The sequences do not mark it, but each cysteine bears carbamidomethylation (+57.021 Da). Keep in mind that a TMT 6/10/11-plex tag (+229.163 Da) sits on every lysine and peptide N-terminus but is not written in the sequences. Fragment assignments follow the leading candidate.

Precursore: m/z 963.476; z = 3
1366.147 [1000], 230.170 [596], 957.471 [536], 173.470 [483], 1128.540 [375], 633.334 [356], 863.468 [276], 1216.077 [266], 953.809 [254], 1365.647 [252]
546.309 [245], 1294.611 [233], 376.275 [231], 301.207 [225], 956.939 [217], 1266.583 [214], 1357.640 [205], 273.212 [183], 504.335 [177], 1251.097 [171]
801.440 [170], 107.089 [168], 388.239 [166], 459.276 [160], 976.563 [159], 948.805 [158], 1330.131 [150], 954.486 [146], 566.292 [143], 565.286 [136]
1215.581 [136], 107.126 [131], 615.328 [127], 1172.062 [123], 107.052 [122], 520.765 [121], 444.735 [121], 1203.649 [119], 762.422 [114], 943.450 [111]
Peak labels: 376.275 (y1), 504.335 (y2), 762.422 (y4), 863.468 (y5), 957.471 (y17++), 1128.540 (y21++), 1172.062 (y22++), 1215.581 (y23++), 1251.097 (y24++), 1294.611 (y25++), 301.207 (b1), 388.239 (b2), 459.276 (b3), 546.309 (b4), 615.328 (b5-H2O), 273.212 (a1), 230.170 (whole tag), 1216.077 (y23++ iso1)
Best hit: ASASSPASSTAAAGSSSGPELTEEQK and a sodium ion in place of a proton (+21.982 Da), position not fixed by the fragments (confidence 40%) / something unlisted (confidence 60%)

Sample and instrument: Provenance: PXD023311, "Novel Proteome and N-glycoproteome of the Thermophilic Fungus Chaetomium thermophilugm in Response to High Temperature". organism=Thermochaetoides thermophila. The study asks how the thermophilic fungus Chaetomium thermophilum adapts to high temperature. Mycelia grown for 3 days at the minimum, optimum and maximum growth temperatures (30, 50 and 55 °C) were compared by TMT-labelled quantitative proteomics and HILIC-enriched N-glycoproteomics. Sample conditions: strain: CGMCC 3.17990; material: mycelium; medium: CCM medium; time: 3 days growth; temperature: 30, 50 and 55 °C mixed in one TMT set; fraction: 2. Proteins were cut into peptides with trypsin. Peptides were fragmented with HCD and the spectra were recorded on Q Exactive Plus.